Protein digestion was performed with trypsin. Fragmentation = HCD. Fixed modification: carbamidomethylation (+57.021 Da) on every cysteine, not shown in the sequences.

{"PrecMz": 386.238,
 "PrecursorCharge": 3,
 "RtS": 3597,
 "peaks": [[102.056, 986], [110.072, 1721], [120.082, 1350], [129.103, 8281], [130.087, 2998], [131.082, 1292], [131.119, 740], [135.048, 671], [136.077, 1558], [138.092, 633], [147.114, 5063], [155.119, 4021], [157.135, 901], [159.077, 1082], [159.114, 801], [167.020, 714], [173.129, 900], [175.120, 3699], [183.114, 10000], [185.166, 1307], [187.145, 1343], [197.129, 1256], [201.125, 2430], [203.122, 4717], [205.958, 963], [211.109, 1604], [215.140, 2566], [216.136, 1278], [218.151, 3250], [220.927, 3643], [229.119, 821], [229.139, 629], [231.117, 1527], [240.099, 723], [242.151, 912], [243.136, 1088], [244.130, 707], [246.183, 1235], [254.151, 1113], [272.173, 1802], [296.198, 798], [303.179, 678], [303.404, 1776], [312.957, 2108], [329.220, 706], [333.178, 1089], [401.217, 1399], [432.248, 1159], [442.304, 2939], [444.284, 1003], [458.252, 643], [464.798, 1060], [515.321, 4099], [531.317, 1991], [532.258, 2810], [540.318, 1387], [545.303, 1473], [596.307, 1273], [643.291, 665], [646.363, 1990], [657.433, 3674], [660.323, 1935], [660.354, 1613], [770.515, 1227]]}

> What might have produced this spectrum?
EVGTLSKPVVK, 99%

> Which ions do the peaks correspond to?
{"102.056": "a1+", "129.103": "y1-H2O+", "130.087": "y1-NH3+", "147.114": "y1+", "173.129": "y3++", "201.125": "a2+", "211.109": "b2-H2O+", "229.119": "b2+", "246.183": "y2+", "296.198": "int PVV", "329.220": "y6++", "442.304": "y4+", "464.798": "y9++", "657.433": "y6+", "770.515": "y7+"}

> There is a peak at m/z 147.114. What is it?
At m/z 147.114: y1+, corresponding to the last residue (K), charge 1+.

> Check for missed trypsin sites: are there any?
No, none.